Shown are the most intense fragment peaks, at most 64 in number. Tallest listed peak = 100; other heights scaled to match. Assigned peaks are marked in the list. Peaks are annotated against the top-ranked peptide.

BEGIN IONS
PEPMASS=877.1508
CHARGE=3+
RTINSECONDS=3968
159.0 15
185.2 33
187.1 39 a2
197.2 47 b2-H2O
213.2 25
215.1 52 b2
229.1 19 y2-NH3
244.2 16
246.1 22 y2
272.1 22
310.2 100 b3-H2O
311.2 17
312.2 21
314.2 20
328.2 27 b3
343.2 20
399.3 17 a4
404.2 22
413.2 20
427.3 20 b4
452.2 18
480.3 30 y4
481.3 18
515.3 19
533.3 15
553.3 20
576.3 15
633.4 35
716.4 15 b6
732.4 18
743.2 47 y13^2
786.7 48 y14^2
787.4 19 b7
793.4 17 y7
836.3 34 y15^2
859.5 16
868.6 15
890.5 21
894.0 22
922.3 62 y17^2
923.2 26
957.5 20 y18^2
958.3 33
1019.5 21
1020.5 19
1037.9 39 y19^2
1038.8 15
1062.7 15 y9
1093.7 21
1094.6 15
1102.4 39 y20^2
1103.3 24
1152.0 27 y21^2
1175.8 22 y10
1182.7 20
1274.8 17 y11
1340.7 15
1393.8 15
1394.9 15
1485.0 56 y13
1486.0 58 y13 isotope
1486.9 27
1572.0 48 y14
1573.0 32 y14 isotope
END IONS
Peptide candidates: {"ITLVEC[+57.0215]AGDVSPIVILRPTDAYVK": "99%"}
PTMs: carbamidomethylation on C6; Molecular formula: C118H197N29O36S; Share of listed intensity explained: 57%; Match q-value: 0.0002; Species: Trypanosoma brucei; Order not fixed by the main ion series: I1-T2, G8-D9, P12-I13, L16-R17, P18-D20, A21-Y22, V23-K24

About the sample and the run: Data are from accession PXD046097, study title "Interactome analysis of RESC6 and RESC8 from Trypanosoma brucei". The sample was sourced from Trypanosoma brucei. Sample details: strain: procyclic form 29-13; material: mitochondrial extract; extract: streptavidin pulldown of biotinylated proteins; genotype: RESC8-TurboID, RESC14 RNAi. The sample was digested using trypsin. Fragmentation by HCD; spectra measured on Orbitrap Fusion Lumos. Fragment tolerance: 0.5 m/z.